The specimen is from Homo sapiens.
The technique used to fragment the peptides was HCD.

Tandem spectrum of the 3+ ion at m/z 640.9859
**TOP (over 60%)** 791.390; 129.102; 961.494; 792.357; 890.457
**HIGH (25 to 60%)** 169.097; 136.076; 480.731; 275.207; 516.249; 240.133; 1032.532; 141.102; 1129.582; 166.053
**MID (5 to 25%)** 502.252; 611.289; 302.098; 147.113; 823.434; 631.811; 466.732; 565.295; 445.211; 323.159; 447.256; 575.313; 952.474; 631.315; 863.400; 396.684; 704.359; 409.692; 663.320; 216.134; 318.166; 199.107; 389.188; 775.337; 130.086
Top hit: [Carbamyl]-GRDKYEPAAVSEQGDKK - almost certain, 99%
Monoisotopic mass: 1919.9337 Da
Precursor error: +1.1 ppm
Explained intensity: 76%
Organism: Homo sapiens
Neutral mass: 1919.936 Da
Order not shown by the fragments: G1-Y5, G14-D15
What each peak is: y1-H2O 129.102, y1-NH3 130.086, imm Y 136.076, int(PA-CO) 141.102, y1 147.113, int(PA) 169.097, int(PAA) 240.133, y2 275.207, b5-H2O++ 323.159, b6++ 396.684, b7++ 445.211, y4 447.256, b8++ 480.731, b9++ 516.249, y11++ 565.295, y5 575.313, b5 663.320, y6 704.359, b6-NH3 775.337, y7 791.390, b6 792.357, y8 890.457, y9 961.494, y10 1032.532, y11 1129.582